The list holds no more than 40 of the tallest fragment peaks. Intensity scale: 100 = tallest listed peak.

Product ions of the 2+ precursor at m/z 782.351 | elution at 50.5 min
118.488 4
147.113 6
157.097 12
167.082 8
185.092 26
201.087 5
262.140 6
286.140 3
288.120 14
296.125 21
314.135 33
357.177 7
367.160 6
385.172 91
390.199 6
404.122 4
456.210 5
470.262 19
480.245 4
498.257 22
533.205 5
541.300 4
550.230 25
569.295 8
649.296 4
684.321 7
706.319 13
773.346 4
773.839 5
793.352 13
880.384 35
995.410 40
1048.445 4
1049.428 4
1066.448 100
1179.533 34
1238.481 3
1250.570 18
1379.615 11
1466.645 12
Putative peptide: PSEAIADSSGVC(cam)QDK (prob. 99%)
Modifications: carbamidomethylation on C12
Calculated mass: 1562.6883 Da
Explained intensity: 98%
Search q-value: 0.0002
From protein: Flavin containing dimethylaniline monoxygenase 4 (PRRC2C, A0A8V0YP40)
Species: Gallus gallus
Order not fixed by the main ion series: none
Matched peaks:
118.488 4 ?
147.113 6 y1
157.097 12 a2
167.082 8 b2-18
185.092 26 b2
201.087 5 int. EA
262.140 6 y2
286.140 3 a3
288.120 14 int. SEA
296.125 21 b3-18
314.135 33 b3
357.177 7 a4
367.160 6 b4-18
385.172 91 b4
390.199 6 y3
404.122 4 int. C(cam)QD
456.210 5 ?
470.262 19 a5
480.245 4 b5-18
498.257 22 b5
533.205 5 y4-17
541.300 4 a6
550.230 25 y4
569.295 8 b6
649.296 4 y5
684.321 7 b7
706.319 13 y6
773.346 4 p-18(2+)
773.839 5 p-17(2+)
793.352 13 y7
880.384 35 y8
995.410 40 y9
1048.445 4 y10-18
1049.428 4 y10-17
1066.448 100 y10
1179.533 34 y11
1238.481 3 ?
1250.570 18 y12
1379.615 11 y13
1466.645 12 y14

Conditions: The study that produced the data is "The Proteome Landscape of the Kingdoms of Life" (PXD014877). Sample conditions: organism: Gallus gallus; fraction: high-pH fraction 7. The sample was digested using trypsin. Spectra from Q Exactive, fragmentation method HCD.